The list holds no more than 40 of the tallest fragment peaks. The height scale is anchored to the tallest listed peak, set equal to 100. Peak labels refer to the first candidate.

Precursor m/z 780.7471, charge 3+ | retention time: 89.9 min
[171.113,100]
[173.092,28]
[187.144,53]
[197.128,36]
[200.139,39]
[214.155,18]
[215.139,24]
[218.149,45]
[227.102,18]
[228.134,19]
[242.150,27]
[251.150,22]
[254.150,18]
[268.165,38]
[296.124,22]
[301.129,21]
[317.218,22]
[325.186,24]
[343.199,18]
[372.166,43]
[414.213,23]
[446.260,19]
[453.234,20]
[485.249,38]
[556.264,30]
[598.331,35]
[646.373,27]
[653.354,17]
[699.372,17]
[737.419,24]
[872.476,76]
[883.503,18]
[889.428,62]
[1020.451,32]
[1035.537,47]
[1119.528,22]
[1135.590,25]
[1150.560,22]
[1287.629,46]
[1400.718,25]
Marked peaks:
- b_2, 171.113
- AT internal, 173.092
- TL-CO internal, 187.144
- TL-H2O internal, 197.128
- y_2-H2O, 200.139
- a_3, 214.155
- TL internal, 215.139
- y_2, 218.149
- PE internal, 227.102
- b_3, 242.150
- HL internal, 251.150
- YH internal, 301.129
- y_3, 317.218
- b_4-H2O, 325.186
- b_4, 343.199
- AYH internal, 372.166
- YHL internal, 414.213
- y_4, 446.260
- LAYH internal, 485.249
- PESLE internal, 556.264
- y_6, 646.373
- b_12^2, 653.354
- y_8, 872.476
- y_9, 1035.537
- y_10, 1150.560
- y_11, 1287.629
- y_12, 1400.718
Sequences that fit:
1. AVATLAYHLIHDYPESLEVAK, very high
Mods: none; Elemental formula: C108H166N26O32; Precursor mass error: +1.4 ppm; Share of listed intensity explained: 72%; Backbone bonds with an ion: 12 of 20; Protein match: serine-type D-Ala-D-Ala carboxypeptidase (dacA, A0A0B6AVQ6); Position in protein: 200-220; Order not fixed by the main ion series: A1-V2, L5-L9, P14-E15, S16-L17, A20-K21

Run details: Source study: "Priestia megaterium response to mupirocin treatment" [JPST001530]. In terms of species, the sample is from Priestia megaterium NBRC 15308 = ATCC 14581. Sample conditions: strain: NBRC 15308 (ATCC 14581). Cleavage enzyme: trypsin. Data were collected on Q Exactive.